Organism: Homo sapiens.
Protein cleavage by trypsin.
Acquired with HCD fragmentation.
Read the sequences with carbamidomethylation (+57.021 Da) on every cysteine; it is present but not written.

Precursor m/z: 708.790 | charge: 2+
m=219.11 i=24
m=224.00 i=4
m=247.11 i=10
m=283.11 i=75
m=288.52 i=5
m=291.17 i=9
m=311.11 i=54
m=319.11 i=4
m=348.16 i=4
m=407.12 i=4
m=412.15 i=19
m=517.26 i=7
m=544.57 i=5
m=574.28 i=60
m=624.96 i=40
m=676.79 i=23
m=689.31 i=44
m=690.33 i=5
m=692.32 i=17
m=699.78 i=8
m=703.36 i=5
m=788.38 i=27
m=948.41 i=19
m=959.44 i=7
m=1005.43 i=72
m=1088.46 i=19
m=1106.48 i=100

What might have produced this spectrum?
M(ox)YTGCVDGPEGSK
Probability: 0.99
Other possibilities: none close

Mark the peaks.
291.17: y3+ | 517.26: y5+ | 574.28: y6+ | 689.31: y7+ | 788.38: y8+ | 948.41: y9+ | 1005.43: y10+ | 1106.48: y11+ | 311.11: b2+ | 412.15: b3+ | 1088.46: y11-H2O+ | 247.11: b2-CH4SO+ | 348.16: b3-CH4SO+ | 283.11: a2+ | 676.79: precursor-CH4SO++ | 699.78: precursor-H2O++ | 319.11: int(TGC)

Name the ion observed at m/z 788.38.
Peak m/z 788.38 -> y8+: the last 8 residues (VDGPEGSK), charge 1+.

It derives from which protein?
Guanine nucleotide-binding protein subunit alpha-15 (GNA15, P30679), residues 319 to 331.